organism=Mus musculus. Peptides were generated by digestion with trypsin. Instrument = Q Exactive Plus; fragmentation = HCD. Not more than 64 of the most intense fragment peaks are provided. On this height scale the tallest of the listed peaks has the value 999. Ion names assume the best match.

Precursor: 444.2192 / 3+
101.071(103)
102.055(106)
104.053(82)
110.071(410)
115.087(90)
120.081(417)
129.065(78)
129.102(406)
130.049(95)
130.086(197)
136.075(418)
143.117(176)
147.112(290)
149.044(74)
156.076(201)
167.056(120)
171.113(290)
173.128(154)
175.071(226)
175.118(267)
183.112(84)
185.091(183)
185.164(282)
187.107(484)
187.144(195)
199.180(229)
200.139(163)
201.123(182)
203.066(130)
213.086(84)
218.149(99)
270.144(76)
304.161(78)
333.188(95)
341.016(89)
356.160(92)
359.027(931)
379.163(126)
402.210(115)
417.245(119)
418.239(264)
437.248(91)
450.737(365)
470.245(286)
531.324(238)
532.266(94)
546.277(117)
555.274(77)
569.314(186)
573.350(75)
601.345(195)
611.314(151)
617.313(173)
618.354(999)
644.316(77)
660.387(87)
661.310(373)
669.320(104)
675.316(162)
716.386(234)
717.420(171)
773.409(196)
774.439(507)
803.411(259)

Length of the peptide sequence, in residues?
A total of 12 residues.

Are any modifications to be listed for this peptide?
Negative.

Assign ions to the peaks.
y_1 +R = 175.118; y_3 +AS = 333.188; y_4 +H = 470.245; y_5 +V = 569.314; y_6 +F = 716.386; y_7 +S = 803.411; y_7++ = 402.210; y_8++ +P = 450.737; b_2 +DS = 203.066; a_2 = 175.071; H immonium = 110.071; F immonium = 120.081

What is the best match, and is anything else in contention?
DSLDPSFVHASR
How sure: near certain
Also possible: none in contention